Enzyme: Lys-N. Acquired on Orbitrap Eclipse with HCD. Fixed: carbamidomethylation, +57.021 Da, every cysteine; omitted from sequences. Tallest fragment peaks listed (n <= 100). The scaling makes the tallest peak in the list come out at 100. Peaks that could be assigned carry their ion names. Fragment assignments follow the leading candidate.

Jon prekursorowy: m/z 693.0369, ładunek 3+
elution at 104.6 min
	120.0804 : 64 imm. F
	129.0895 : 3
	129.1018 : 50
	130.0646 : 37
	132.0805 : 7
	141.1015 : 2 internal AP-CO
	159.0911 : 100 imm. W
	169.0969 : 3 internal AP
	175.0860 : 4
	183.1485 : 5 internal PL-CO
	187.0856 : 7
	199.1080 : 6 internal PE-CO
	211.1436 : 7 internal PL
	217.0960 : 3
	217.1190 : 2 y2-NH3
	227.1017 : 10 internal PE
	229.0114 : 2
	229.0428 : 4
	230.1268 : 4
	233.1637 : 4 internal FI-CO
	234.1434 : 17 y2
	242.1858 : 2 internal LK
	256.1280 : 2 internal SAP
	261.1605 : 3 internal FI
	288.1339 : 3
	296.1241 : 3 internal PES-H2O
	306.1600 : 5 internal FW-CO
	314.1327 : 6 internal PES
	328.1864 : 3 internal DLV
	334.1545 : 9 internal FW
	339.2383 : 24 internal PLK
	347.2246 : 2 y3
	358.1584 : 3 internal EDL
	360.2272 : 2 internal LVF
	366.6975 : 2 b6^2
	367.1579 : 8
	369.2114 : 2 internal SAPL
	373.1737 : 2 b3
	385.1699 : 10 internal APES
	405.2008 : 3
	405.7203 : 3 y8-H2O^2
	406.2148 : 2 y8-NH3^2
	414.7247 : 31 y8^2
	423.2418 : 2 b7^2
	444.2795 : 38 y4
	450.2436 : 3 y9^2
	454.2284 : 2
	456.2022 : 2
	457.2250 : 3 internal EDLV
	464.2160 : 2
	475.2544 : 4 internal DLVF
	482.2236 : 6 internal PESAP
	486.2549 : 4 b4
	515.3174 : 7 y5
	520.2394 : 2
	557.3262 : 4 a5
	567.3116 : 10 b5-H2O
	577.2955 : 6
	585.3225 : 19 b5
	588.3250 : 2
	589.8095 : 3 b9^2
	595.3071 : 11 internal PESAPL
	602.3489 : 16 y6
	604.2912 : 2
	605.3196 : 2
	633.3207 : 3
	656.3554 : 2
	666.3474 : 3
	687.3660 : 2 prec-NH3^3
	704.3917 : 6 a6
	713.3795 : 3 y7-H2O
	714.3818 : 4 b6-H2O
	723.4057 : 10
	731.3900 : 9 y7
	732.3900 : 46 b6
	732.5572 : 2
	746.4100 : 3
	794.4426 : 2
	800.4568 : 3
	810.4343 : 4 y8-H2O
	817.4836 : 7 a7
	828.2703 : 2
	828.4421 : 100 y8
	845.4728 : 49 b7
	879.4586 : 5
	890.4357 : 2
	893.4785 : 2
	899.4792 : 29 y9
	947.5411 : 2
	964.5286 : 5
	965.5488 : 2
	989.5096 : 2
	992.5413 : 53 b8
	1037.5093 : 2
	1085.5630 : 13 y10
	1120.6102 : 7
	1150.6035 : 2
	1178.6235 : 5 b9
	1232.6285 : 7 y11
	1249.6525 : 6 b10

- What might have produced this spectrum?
  KEDLVFIFWAPESAPLKS - 0.99

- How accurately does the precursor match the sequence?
  The m/z should be 693.0383 in theory, so the error is -2.1 ppm.

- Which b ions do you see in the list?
  b3, b4, b5, b6, b7, b8, b9 and b10.